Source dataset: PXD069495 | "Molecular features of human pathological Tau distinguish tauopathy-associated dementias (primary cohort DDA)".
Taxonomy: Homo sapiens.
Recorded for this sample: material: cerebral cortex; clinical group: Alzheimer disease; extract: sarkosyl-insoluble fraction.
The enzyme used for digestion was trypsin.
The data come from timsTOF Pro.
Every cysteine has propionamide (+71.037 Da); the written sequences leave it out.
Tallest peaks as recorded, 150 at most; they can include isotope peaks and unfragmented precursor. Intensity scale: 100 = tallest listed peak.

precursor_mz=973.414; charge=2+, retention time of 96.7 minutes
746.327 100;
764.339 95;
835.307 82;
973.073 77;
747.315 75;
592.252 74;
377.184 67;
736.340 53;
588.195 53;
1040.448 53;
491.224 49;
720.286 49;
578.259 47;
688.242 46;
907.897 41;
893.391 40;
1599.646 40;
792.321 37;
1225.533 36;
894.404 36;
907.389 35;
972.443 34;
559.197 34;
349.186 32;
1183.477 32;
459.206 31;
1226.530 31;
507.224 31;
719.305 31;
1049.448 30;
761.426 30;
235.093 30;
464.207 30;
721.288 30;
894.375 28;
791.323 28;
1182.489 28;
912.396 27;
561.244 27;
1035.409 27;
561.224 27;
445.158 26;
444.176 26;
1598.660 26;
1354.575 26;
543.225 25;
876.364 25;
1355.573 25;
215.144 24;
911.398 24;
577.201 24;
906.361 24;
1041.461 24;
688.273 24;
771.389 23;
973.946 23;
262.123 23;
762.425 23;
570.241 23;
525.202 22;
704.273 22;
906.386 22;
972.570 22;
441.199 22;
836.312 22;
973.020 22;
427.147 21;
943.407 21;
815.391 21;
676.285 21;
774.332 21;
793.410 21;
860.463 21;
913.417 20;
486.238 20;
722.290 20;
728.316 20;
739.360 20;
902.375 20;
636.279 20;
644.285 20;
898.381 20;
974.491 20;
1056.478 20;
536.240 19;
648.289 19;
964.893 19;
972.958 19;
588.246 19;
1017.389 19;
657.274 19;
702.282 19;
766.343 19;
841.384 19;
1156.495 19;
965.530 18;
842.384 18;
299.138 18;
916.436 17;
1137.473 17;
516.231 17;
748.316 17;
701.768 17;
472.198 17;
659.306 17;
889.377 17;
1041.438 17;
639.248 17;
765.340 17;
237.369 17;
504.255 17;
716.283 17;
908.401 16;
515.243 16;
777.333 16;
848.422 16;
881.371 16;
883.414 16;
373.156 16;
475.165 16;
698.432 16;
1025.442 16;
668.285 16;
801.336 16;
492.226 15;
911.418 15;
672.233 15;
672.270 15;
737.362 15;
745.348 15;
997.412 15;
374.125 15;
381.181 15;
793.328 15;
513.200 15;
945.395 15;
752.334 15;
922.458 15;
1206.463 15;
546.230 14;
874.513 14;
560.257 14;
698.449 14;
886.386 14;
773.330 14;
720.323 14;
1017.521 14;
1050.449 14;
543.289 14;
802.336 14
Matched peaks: y2 = 235.093, y5 = 592.252, y7 = 792.321, y8 = 906.361, y9 = 1035.409, y10 = 1182.489, b4 = 377.184, b5 = 491.224, b6 = 578.259, b7 = 764.339, b8 = 911.398, b9 = 1040.448, b11 = 1225.533, b12 = 1354.575, b14 = 1598.660, y7-H2O = 774.332, y9-H2O = 1017.389, b6-H2O = 560.257, b6-NH3 = 561.224, b7-H2O = 746.327, b7-NH3 = 747.315, b8-H2O = 893.391, b8-NH3 = 894.375, b10-NH3 = 1137.473, a4 = 349.186, a7 = 736.340, a8 = 883.414, parent-NH3++ = 964.893, int. ENAE = 444.176, int. AEED = 445.158, b5 isotope = 492.226, b7-NH3 isotope = 748.316, b7 isotope = 765.340, y7 isotope = 793.328, b8 isotope = 912.396, b11 isotope = 1226.530, b12 isotope = 1355.573
First choice: ASAFNSWFENAEEDLTD - very high
Modified residues: none
Chemical formula: C85H116N20O33
Calculated mass: 1944.8014 Da
Matched intensity: 34%
Source protein: Spectrin alpha chain, non-erythrocytic 1 (SPTAN1, Q13813)